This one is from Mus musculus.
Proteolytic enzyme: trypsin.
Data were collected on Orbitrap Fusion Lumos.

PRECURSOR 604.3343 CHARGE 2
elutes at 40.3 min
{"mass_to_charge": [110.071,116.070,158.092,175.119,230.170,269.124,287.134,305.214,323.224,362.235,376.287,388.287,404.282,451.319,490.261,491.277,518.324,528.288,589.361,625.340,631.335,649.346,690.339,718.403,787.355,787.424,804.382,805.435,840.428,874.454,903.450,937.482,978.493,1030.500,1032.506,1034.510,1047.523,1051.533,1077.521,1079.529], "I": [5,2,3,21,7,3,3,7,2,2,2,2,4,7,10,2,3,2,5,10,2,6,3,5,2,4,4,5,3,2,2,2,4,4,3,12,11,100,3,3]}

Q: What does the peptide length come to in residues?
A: 8 residues long.

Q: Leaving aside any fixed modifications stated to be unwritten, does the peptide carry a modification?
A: Yes. What should be reported: a TMTpro tag on the N-terminus.

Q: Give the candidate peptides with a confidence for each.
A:
* (tmtpro)-VNAESVER (confidence 0.99)

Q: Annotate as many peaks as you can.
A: {"158.092": "y1-NH3", "175.119": "y1", "287.134": "y2-NH3", "305.214": "whole tag", "376.287": "a1", "404.282": "b1", "490.261": "y4", "518.324": "b2", "589.361": "b3", "690.339": "y6", "718.403": "b4", "787.355": "y7-NH3", "787.424": "b5-H2O", "804.382": "y7", "805.435": "b5"}
Probably co-isolated: (tmtpro)-GETGPAGPSGAPGPAGAR/3 at m/z 604.32, with b2 491.277, y6 528.288, y7 625.340, b4 649.346, y10 840.428, b7 874.454, y11 937.482